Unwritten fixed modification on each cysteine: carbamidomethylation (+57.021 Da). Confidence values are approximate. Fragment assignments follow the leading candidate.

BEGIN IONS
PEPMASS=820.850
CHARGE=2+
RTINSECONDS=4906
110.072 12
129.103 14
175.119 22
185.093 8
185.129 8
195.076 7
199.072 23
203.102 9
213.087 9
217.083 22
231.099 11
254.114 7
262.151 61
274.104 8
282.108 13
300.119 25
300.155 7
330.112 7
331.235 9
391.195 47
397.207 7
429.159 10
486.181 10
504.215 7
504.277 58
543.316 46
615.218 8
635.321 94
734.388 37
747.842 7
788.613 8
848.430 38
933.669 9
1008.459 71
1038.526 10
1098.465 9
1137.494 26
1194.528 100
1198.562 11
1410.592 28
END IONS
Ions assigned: {"y1": 175.119, "y2": 262.151, "y3": 391.195, "y4": 504.277, "y5": 635.321, "y6": 734.388, "y7": 848.430, "y8": 1008.459, "y9": 1137.494, "y10": 1194.528, "y12": 1410.592, "b2": 231.099, "b2-18": 213.087, "b3-18": 300.119, "b4-18": 429.159, "b5-18": 486.181, "b6-18": 615.218, "a2": 203.102, "internal SE-18": 199.072, "internal SE": 217.083, "internal SEG": 274.104}
Sequences that fit:
  ETSEGECNVMLESR (99%)
PTMs: only the fixed ones; Elemental formula: C63H105N19O28S2; Matched intensity: 78%; Source protein: Pre-mRNA-processing-splicing factor 8 (PRPF8, Q6P2Q9); Organism: Homo sapiens; Residues whose order the peaks leave open: E1-T2, S3-E4

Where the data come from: The sample was prepared from Homo sapiens. Conditions of this sample: strain: HEK293T; material: cells; method: Q Exactive, data-dependent MS/MS. Method used for fragmentation: HCD.